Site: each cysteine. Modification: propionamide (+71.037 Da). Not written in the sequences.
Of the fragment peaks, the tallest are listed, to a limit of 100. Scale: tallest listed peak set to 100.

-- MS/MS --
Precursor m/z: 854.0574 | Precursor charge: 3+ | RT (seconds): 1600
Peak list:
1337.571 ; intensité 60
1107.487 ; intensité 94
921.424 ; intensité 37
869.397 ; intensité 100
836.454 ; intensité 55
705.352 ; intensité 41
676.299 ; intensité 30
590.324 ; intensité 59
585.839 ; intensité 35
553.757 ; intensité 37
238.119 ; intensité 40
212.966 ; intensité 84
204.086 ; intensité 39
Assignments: 590.324 [y6], 705.352 [y7 +D], 921.424 [y9 +DT], 1107.487 [y11 +GE], 1337.571 [y13 +TE], 869.397 [b7], 553.757 [b10-H2O++]
Peptide call: LQQHQSM(+15.99)PGTVTEGEDTDGGTLSR (0.90)
Modified residues: oxidation on M7; Chemical formula: C102H166N32O43S; Error: -0.1 ppm; Bond coverage: 6 of 23; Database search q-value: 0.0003; Source protein: Exocyst complex component 1 (EXOC1, F1MC63); Position in protein: 564-587; Observed mass: 2559.150 Da

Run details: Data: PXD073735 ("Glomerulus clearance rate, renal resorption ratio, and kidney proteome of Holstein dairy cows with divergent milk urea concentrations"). The analysed material came from Bos taurus. Conditions of this sample: strain: German Holstein; material: kidney cortex and medulla; medium: total mixed ration, 15% crude protein. Digestion of the proteins employed trypsin. What were the spectra measured on? Q Exactive HF.